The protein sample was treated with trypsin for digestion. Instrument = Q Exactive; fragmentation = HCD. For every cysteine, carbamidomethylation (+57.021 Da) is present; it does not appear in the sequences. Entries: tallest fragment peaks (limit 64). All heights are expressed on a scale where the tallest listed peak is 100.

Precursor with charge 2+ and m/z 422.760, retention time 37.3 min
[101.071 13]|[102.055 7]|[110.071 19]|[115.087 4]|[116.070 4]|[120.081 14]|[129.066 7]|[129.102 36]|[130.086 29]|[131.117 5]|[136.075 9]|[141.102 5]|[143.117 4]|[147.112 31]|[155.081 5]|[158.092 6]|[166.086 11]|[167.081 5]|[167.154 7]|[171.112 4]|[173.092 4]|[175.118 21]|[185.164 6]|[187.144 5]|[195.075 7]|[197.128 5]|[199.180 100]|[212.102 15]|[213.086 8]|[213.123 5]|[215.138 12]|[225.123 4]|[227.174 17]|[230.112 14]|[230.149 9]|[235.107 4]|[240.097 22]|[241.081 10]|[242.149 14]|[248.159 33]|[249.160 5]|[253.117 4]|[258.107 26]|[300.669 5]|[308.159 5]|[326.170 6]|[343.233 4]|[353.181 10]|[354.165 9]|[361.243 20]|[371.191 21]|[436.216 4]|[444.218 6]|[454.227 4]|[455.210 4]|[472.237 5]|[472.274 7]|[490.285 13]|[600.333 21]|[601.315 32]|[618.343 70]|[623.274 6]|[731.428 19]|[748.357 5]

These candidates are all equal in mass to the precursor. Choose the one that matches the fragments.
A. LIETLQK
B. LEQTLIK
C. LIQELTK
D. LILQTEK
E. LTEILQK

(C)
Per candidate, the matched b and y ions number 4 for A, 4 for B, 7 for C, 4 for D and 3 for E.

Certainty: very high, 98%
Fragment matches: 199.18 (a2+), 618.34 (y5+), 129.10 (y1-H2O+), 248.16 (y2+), 601.32 (y5-NH3+), 147.11 (y1+), 130.09 (y1-NH3+), 258.11 (int(QE)), 240.10 (int(QE-H2O)), 371.19 (int(IQE)), 600.33 (y5-H2O+), 361.24 (y3+), 731.43 (y6+), 227.17 (b2+), 242.15 (int(IQ)), 230.11 (int(QE-CO)), 101.07 (immonium Q), 490.29 (y4+), 215.14 (int(LT)), 353.18 (int(IQE-H2O)), 230.15 (y2-H2O+), 472.27 (y4-H2O+), 102.06 (immonium E), 472.24 (int(QELT)), 187.14 (int(LT-CO)), 197.13 (int(LT-H2O)), 300.67 (y5-H2O++), 343.23 (y3-H2O+)